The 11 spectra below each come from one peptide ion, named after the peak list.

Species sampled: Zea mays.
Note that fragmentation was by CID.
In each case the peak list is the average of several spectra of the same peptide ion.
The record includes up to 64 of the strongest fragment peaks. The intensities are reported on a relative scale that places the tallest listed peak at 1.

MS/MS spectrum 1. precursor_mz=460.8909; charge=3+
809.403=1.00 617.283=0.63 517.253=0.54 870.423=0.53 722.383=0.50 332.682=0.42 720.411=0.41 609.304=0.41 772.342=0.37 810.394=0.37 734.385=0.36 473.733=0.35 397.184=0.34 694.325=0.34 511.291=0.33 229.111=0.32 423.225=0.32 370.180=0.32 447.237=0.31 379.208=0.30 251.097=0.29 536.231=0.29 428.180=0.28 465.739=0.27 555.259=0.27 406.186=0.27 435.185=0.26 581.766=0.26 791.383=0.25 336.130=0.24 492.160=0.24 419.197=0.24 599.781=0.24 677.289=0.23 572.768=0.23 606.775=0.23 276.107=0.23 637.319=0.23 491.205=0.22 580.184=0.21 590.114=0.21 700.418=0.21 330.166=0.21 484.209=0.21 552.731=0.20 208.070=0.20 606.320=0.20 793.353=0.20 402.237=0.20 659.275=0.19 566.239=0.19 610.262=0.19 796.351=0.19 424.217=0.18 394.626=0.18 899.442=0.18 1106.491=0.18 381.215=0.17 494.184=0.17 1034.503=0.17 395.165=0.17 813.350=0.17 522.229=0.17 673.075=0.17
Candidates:
1. FAESHSIWFEK | 0.99
Cleavages seen: 8 of 10
What each peak is: 809.403 y6; 617.283 y10^2+; 517.253 y8^2+; 722.383 y5; 609.304 y4; 772.342 b7; 810.394 y6 iso1; 473.733 y7^2+; 423.225 y3; 447.237 internal-IWF; 406.186 y3-17; 435.185 b4; 581.766 y9^2+; 791.383 y6-18; 572.768 y9-18^2+; 659.275 b6

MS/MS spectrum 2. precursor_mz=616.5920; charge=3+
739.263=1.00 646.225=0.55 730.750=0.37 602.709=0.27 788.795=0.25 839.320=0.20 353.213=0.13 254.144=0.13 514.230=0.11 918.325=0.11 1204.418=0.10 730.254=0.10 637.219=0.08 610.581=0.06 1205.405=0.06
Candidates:
1. GITVWSGNDDEC(cam)HDSR | 0.90
Cleavages seen: 7 of 15
What each peak is: 739.263 y12^2+; 646.225 y11^2+; 730.750 y12-17^2+; 602.709 y10^2+; 788.795 y13^2+; 839.320 y14^2+; 353.213 b4-18; 254.144 b3-18; 514.230 y4; 918.325 y7; 1204.418 y10; 730.254 y12-18^2+; 637.219 y11-18^2+; 610.581 p-18^3+; 1205.405 y10 iso1

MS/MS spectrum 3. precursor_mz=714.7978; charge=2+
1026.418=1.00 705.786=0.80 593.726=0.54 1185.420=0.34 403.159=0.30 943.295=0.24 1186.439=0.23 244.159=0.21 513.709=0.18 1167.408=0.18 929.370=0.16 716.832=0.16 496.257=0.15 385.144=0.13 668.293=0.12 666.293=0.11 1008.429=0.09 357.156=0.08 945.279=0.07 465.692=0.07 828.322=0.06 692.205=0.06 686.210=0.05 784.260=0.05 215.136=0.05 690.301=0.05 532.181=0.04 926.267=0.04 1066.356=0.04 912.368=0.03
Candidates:
1. EIC(cam)PTC(cam)GDHDPK | 0.99
Cleavages seen: 7 of 11
What each peak is: 1026.418 y9; 705.786 p-18^2+; 593.726 y10^2+; 1185.420 b10; 403.159 b3; 1186.439 y10; 244.159 y2; 513.709 y9^2+; 1167.408 b10-18; 929.370 y8; 496.257 y4; 385.144 b3-18; 668.293 y6; 1008.429 y9-18; 828.322 y7; 215.136 a2

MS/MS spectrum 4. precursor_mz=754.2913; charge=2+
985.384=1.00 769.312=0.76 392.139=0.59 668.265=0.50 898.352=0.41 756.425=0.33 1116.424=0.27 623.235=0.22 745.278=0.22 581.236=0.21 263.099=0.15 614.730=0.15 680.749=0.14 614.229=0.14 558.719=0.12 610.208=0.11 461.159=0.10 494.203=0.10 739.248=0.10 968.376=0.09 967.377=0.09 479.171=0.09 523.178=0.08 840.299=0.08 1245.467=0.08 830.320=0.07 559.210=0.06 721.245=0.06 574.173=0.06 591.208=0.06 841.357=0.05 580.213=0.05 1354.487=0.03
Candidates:
1. FDEMSETSSSHGGH | 0.99
Cleavages seen: 9 of 13
What each peak is: 985.384 y10; 769.312 y8; 392.139 b3; 668.265 y7; 898.352 y9; 1116.424 y11; 623.235 y12^2+; 745.278 p-18^2+; 581.236 y6; 263.099 b2; 614.730 y12-18^2+ iso1; 680.749 y13^2+; 614.229 y12-18^2+; 558.719 y11^2+; 610.208 b5; 494.203 y5; 739.248 b6; 968.376 y10-18 iso1; 967.377 y10-18; 523.178 b4; 840.299 b7; 1245.467 y12; 721.245 b6-18

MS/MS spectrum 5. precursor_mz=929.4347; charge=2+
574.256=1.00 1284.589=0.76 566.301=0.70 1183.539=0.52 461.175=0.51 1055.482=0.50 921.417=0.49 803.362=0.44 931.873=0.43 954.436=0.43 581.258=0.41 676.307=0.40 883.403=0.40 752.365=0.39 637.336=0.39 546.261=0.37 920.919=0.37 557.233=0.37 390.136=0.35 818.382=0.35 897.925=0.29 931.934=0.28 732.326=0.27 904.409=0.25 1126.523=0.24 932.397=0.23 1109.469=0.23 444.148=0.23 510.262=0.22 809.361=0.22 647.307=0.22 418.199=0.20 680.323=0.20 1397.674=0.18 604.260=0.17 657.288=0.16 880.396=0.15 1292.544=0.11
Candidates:
1. GANM(ox)AITGATAMDAPFFR | 0.99
Cleavages seen: 11 of 17
What each peak is: 574.256 b6; 1284.589 y12; 566.301 y4; 1183.539 y11; 461.175 b5; 1055.482 y9; 921.417 p-17^2+ iso1; 803.362 b9; 954.436 y8; 883.403 y7; 752.365 y6; 637.336 y5; 546.261 a6; 920.919 p-17^2+; 557.233 b6-17; 390.136 b4; 732.326 b8; 904.409 b10; 1126.523 y10; 444.148 b5-17; 510.262 b6-64; 1397.674 y13; 657.288 b7-18; 1292.544 b14

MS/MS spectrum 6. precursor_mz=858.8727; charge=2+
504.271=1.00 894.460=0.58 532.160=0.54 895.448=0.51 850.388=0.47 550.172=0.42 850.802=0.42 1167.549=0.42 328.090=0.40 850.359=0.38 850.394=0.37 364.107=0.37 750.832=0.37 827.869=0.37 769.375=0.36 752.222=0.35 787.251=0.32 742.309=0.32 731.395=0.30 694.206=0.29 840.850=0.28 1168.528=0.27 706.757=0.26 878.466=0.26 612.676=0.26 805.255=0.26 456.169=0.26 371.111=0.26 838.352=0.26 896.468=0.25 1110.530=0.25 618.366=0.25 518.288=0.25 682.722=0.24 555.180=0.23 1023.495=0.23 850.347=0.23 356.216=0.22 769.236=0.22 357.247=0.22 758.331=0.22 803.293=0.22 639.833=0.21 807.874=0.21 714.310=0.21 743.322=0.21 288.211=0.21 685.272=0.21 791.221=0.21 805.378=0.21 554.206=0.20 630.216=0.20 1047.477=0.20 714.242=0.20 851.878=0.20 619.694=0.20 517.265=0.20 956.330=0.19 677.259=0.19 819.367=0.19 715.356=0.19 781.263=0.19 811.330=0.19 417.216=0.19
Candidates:
1. ESM(ox)ADGSEYNLSELR | 0.99
Cleavages seen: 8 of 14
What each peak is: 504.271 y4; 894.460 y7; 532.160 b5-18; 550.172 b5; 1167.549 y10; 850.359 p-17^2+; 364.107 b3; 750.832 y13^2+; 742.309 y13-17^2+; 731.395 y6; 805.255 b8-18; 1110.530 y9; 1023.495 y8

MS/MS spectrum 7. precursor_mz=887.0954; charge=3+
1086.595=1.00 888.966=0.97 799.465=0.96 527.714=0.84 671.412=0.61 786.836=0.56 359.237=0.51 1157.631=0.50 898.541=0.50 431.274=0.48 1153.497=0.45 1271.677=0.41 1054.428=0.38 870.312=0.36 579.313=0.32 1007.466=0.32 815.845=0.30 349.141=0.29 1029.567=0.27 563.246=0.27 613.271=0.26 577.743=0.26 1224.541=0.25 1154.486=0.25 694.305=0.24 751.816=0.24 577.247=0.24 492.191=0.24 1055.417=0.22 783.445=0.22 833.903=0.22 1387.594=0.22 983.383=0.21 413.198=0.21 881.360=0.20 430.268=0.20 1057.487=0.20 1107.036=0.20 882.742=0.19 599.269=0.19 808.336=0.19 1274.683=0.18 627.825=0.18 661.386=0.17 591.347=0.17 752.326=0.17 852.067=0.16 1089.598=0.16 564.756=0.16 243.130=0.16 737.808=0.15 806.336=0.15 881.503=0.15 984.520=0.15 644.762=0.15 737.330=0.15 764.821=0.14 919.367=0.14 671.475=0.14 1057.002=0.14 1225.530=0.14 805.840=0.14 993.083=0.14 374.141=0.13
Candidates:
1. GC(cam)SQGHNEIAVAYN(deam)AGMVQQLAALR | 0.99
Cleavages seen: 14 of 24
What each peak is: 1086.595 y10; 799.465 y7; 527.714 b10^2+; 671.412 y6; 359.237 y3; 1157.631 y11; 898.541 y8; 1153.497 b11; 1054.428 b10; 870.312 b8; 579.313 y11^2+; 815.845 b16^2+; 1029.567 y9; 577.743 b11^2+ iso1; 1224.541 b12; 1154.486 b11 iso1; 694.305 b13^2+; 751.816 b14^2+; 577.247 b11^2+; 492.191 b9^2+; 1055.417 b10 iso1; 1387.594 b13; 983.383 b9; 881.360 b17^2+; 430.268 y4; 752.326 b14^2+ iso1; 243.130 internal-EI; 881.503 y8-17; 1225.530 b12 iso1

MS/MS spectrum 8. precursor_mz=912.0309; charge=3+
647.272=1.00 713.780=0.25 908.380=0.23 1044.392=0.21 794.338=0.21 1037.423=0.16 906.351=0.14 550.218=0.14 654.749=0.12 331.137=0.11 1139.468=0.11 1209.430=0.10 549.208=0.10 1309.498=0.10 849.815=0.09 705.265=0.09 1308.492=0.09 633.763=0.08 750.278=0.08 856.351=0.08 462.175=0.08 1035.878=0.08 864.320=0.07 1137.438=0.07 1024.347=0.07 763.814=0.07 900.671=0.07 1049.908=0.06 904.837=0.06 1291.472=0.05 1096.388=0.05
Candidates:
1. GLC(cam)MSSNNC(cam)ANVC(cam)QTENFPGGEC(cam)K | 0.99
Cleavages seen: 15 of 23
What each peak is: 647.272 y6; 713.780 y12^2+; 908.380 y8; 794.338 y7; 1037.423 y9; 906.351 p-17^3+; 550.218 y5; 331.137 b3; 1209.430 b11; 549.208 b5; 1309.498 b12 iso1; 705.265 y12-17^2+; 1308.492 b12; 633.763 y11^2+; 750.278 b7; 462.175 b4; 864.320 b8; 1024.347 b9; 1049.908 y18^2+; 1291.472 b12-17

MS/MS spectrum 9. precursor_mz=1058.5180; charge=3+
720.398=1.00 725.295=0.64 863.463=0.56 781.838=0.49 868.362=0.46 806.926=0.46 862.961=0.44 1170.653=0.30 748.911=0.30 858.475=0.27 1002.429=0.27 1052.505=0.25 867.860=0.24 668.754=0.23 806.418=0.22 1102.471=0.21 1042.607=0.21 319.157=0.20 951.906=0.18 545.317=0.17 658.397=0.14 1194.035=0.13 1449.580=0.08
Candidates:
1. GC(cam)YVATGHSC(cam)WGILN(deam)GPATGAALAELILDGK | 0.90
Cleavages seen: 13 of 30
What each peak is: 720.398 y15^2+; 725.295 b13^2+; 863.463 y18^2+ iso1; 781.838 b14^2+; 868.362 b16^2+ iso1; 862.961 y18^2+; 1170.653 y12; 748.911 y16^2+; 858.475 y8; 1002.429 b19^2+; 1052.505 p-18^3+; 867.860 b16^2+; 668.754 b12^2+; 806.418 y17^2+; 1042.607 y10; 319.157 y3; 951.906 b18^2+; 545.317 y5; 658.397 y6; 1194.035 b24^2+; 1449.580 b13

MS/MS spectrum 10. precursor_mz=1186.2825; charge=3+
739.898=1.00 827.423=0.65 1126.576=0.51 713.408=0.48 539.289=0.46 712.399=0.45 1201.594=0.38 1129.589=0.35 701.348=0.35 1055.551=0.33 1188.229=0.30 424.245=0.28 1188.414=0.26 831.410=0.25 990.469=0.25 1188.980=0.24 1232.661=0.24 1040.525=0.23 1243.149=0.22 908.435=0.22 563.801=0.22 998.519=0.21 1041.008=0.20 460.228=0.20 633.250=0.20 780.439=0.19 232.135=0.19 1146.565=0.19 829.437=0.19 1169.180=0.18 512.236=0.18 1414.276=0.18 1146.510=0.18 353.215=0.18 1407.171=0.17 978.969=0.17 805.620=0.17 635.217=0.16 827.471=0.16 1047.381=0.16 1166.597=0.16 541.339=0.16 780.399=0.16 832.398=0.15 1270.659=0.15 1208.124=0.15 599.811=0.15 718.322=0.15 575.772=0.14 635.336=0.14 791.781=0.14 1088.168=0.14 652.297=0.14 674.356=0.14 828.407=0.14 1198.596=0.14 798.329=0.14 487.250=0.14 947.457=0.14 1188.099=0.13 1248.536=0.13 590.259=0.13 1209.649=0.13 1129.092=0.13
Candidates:
1. EMVVELMQLAGVFNVGDFVPALAWLDPQGVVGR | 0.90
Cleavages seen: 11 of 32
What each peak is: 739.898 y14^2+; 827.423 y8; 1126.576 y10; 539.289 internal-PALAW; 712.399 y7; 1201.594 b11; 701.348 b6; 1055.551 y20^2+; 563.801 y10^2+; 998.519 y19^2+; 780.439 y15-18^2+; 232.135 y2; 353.215 internal-PALA; 832.398 b7; 1198.596 y23-17^2+; 1129.092 y21^2+

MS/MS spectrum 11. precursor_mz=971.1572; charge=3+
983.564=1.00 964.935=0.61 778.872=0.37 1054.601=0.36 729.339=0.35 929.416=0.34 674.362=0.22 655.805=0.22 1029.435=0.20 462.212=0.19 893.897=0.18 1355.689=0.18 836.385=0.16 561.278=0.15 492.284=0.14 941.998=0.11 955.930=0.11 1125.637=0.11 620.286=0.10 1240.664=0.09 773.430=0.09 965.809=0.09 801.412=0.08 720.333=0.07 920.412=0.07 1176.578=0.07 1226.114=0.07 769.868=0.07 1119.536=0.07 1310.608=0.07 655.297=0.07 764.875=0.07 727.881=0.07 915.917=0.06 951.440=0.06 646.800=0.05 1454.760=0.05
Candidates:
1. GDGKPAESESAPLAFVDDAAPLVIVGEEK | 0.99
Cleavages seen: 14 of 28
What each peak is: 983.564 y9; 964.935 b20^2+; 778.872 b16^2+; 1054.601 y10; 729.339 b15^2+; 929.416 b19^2+; 674.362 y6; 655.805 b14^2+; 1029.435 b11; 462.212 y4; 893.897 b18^2+; 1355.689 y13; 836.385 b17^2+; 561.278 y5; 492.284 y9^2+; 941.998 y18^2+; 955.930 b20-18^2+; 1125.637 y11; 620.286 b13^2+; 1240.664 y12; 773.430 y7; 801.412 y15^2+; 720.333 b15-18^2+; 920.412 b19-18^2+; 769.868 b16-18^2+; 1119.536 b23^2+; 1310.608 b14; 655.297 b7; 727.881 y14^2+; 646.800 b14-18^2+; 1454.760 y14